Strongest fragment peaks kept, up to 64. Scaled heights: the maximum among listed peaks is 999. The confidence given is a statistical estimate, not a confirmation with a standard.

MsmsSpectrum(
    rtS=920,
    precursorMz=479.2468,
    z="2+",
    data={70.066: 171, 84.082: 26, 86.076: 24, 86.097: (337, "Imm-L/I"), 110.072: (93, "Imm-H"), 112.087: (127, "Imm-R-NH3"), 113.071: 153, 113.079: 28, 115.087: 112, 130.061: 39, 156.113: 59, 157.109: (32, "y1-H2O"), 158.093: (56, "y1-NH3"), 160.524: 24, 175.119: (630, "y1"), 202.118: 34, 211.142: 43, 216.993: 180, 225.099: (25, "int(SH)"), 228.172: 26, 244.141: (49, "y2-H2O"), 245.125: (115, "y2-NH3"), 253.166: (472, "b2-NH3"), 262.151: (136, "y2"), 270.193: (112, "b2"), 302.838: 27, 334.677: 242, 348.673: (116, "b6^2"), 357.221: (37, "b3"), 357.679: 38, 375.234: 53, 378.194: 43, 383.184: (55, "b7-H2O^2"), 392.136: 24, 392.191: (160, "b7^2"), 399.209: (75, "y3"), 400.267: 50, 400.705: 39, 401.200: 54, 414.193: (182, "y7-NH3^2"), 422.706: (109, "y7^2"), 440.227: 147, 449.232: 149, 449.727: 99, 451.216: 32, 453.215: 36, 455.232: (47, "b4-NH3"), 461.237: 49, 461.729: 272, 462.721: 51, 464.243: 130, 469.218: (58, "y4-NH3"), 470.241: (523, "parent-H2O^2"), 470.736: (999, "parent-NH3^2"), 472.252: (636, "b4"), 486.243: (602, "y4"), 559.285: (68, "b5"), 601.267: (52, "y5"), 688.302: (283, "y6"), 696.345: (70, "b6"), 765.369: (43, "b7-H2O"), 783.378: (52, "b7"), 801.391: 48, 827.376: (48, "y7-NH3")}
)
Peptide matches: {"LRSDSHSR": "almost certain"}
Chemical formula: C37H64N16O14 | Calculated monoisotopic mass: 956.4788 Da | Intensity explained: 72% | Cleavages seen: 7 of 7 | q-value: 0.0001 | Protein match: E3 ubiquitin-protein ligase MYCBP2 (Mycbp2, Q7TPH6) | Taxon: Mus musculus | Order not shown by the fragments: none

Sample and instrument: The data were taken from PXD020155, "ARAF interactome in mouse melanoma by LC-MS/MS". Derived from Mus musculus. Sample conditions: strain: NRAS-mutated mouse melanoma cells; material: cultured melanoma cells; medium: HAM F-12 with 10% fetal bovine serum; extract: anti-ARAF immunoprecipitation, on-bead tryptic digest. Proteins were subjected to digestion with trypsin. MS2 spectra: HCD, acquired on Q Exactive HF-X.